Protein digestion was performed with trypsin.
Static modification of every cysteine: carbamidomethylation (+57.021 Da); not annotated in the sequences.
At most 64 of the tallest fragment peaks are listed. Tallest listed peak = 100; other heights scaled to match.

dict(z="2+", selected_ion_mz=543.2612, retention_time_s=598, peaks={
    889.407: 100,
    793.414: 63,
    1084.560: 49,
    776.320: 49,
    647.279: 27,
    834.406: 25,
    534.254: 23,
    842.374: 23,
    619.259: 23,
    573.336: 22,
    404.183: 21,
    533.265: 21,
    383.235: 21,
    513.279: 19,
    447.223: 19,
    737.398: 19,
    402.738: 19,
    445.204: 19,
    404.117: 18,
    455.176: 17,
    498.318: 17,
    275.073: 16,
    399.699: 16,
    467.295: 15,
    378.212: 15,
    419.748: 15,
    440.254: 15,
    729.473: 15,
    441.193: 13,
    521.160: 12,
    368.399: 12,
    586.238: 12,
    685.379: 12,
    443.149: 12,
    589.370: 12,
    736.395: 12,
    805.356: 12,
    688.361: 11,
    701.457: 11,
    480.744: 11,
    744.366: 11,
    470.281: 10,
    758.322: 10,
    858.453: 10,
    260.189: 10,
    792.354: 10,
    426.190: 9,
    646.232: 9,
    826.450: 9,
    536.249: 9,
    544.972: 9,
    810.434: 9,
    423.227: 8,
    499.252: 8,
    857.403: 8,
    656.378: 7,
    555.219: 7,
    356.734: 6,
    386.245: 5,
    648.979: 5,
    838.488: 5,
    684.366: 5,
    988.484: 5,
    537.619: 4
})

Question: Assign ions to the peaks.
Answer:
y5 647.279
y6 +E 776.320
y7 +L 889.407
y7 2+ 445.204
y8 +V 988.484
b7 842.374
y6-H2O 758.322
p-H2O 2+ 534.254

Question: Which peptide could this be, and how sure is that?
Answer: PVLENCEPK
Match probability: 98%